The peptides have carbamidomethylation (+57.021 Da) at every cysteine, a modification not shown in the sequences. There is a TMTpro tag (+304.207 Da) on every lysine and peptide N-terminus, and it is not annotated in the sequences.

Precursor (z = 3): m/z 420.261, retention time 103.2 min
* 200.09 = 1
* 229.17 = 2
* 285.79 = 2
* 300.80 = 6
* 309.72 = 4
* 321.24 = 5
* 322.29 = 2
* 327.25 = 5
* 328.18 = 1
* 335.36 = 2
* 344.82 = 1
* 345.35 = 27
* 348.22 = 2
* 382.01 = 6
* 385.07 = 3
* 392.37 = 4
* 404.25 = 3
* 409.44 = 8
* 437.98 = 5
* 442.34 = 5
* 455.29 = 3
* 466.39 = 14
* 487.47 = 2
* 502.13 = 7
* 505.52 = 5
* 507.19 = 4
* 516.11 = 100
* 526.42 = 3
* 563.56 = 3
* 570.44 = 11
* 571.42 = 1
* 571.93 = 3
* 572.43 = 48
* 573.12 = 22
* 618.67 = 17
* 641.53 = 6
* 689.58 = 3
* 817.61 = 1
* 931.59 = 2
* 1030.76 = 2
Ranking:
1. VTIAQGGVLP - 90%
Theoretical neutral mass: 1257.7617 Da
Explained intensity: 74%
Bonds covered: 9 of 9
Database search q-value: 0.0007
Measured neutral mass: 1257.761 Da
Peak annotations:
* 200.09 = 1 [?]
* 229.17 = 2 [?]
* 285.79 = 2 [?]
* 300.80 = 6 [?]
* 309.72 = 4 [?]
* 321.24 = 5 [?]
* 322.29 = 2 [?]
* 327.25 = 5 [?]
* 328.18 = 1 [?]
* 335.36 = 2 [?]
* 344.82 = 1 [?]
* 345.35 = 27 [b4 2+]
* 348.22 = 2 [?]
* 382.01 = 6 [?]
* 385.07 = 3 [?]
* 392.37 = 4 [?]
* 404.25 = 3 [b1]
* 409.44 = 8 [b5 2+]
* 437.98 = 5 [b6 2+]
* 442.34 = 5 [y5]
* 455.29 = 3 [?]
* 466.39 = 14 [b7 2+]
* 487.47 = 2 [?]
* 502.13 = 7 [?]
* 505.52 = 5 [b2]
* 507.19 = 4 [?]
* 516.11 = 100 [b8 2+]
* 526.42 = 3 [?]
* 563.56 = 3 [b9-H2O 2+]
* 570.44 = 11 [y6]
* 571.42 = 1 [y6 iso1]
* 571.93 = 3 [?]
* 572.43 = 48 [b9 2+]
* 573.12 = 22 [?]
* 618.67 = 17 [b3]
* 641.53 = 6 [y7]
* 689.58 = 3 [b4]
* 817.61 = 1 [b5]
* 931.59 = 2 [b7]
* 1030.76 = 2 [b8]

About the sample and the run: Species: Mus musculus. The sample was digested using trypsin. Instrument used: Orbitrap Eclipse. Fragmentation used: CID. Expect fragment mass errors of up to 0.5 m/z.